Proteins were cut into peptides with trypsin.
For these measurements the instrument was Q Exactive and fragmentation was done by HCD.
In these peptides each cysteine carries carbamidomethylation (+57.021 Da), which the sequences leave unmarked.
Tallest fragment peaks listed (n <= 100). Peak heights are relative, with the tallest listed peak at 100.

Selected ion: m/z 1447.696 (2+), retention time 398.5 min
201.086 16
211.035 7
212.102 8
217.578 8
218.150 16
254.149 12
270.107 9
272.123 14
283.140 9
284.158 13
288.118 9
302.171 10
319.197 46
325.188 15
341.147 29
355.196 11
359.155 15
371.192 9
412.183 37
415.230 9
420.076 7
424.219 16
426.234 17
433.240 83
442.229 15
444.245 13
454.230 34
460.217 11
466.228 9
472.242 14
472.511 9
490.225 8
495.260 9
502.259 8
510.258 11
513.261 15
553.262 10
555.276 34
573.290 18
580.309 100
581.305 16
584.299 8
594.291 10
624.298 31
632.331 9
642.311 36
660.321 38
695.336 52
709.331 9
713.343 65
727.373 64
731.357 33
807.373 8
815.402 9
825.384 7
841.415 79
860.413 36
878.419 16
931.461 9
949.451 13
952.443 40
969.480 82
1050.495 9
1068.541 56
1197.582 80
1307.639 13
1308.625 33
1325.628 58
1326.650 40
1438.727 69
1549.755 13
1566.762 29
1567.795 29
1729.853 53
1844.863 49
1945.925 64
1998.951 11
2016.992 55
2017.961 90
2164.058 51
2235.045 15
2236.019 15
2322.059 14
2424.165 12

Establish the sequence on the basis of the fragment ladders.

The precursor ion at m/z 1447.696 carries charge 2+, so its neutral mass is 2893.377 Da.

y series | from C-terminus | start H2O + H+ (19.018):
y2 218.150: +199.132 = a gap consistent with A + K
y3 319.197: +101.047 = T
y4 433.240: +114.043 = N
y5 580.309: +147.069 = F
y6 727.373: +147.064 = F
y7 841.415: +114.042 = N
y8 969.480: +128.065 = Q
y9 1068.541: +99.061 = V
y10 1197.582: +129.041 = E
y11 1325.628: +128.046 = Q
y12 1438.727: +113.099 = L/I
y14 1729.853: +291.126 = a gap consistent with Q + Y
y15 1844.863: +115.010 = D
y16 1945.925: +101.062 = T
How far from the last y ion to MH+? 948.46 = an open gap

Beginning at a proton (1.007), read the b ions from the N-terminus:
b 272.123: +271.116 = a gap consistent with D + R
b 359.155: +87.032 = S
b 472.242: +113.087 = L/I
b 573.290: +101.048 = T
b 660.321: +87.031 = S
b 731.357: +71.036 = A
b 878.419: +147.062 = F
b 949.451: +71.032 = A
b 1050.495: +101.044 = T

What the steps support is [271.116 Da]SLTSAFATD[291.126 Da]LQEVQNFFNT[199.132 Da]; they leave the rest open. L = Leu or Ile.

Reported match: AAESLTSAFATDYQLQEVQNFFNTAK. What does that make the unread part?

AAE weighs 271.117, for the gap of 271.116.
YQ weighs 291.122, for the gap of 291.126.
AK weighs 199.132, for the gap of 199.132.
Its calculated mass is 2893.377 Da, and the precursor gives 2893.377.

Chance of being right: 99%
Peak identities:
| m/z | ion |
|---|---|
| 201.09 | AE internal |
| 218.15 | y2 |
| 270.11 | AES-H2O internal |
| 272.12 | b3 |
| 288.12 | AES internal |
| 302.17 | y3-NH3 |
| 319.20 | y3 |
| 341.15 | b4-H2O |
| 359.16 | b4 |
| 371.19 | LQE internal |
| 415.23 | y4-H2O |
| 433.24 | y4 |
| 444.25 | a5 |
| 454.23 | b5-H2O |
| 472.24 | b5 |
| 555.28 | b6-H2O |
| 573.29 | b6 |
| 580.31 | y5 |
| 642.31 | b7-H2O |
| 660.32 | b7 |
| 713.34 | b8-H2O |
| 727.37 | y6 |
| 731.36 | b8 |
| 841.42 | y7 |
| 860.41 | b9-H2O |
| 878.42 | b9 |
| 931.46 | b10-H2O |
| 949.45 | b10 |
| 952.44 | y8-NH3 |
| 969.48 | y8 |
| 1050.50 | b11 |
| 1068.54 | y9 |
| 1197.58 | y10 |
| 1307.64 | y11-H2O |
| 1308.63 | y11-NH3 |
| 1325.63 | y11 |
| 1438.73 | y12 |
| 1549.76 | y13-NH3 |
| 1566.76 | y13 |
| 1729.85 | y14 |
| 1844.86 | y15 |
| 1945.93 | y16 |
| 1998.95 | y17-H2O |
| 2016.99 | y17 |
| 2164.06 | y18 |
| 2235.05 | y19 |
| 2322.06 | y20 |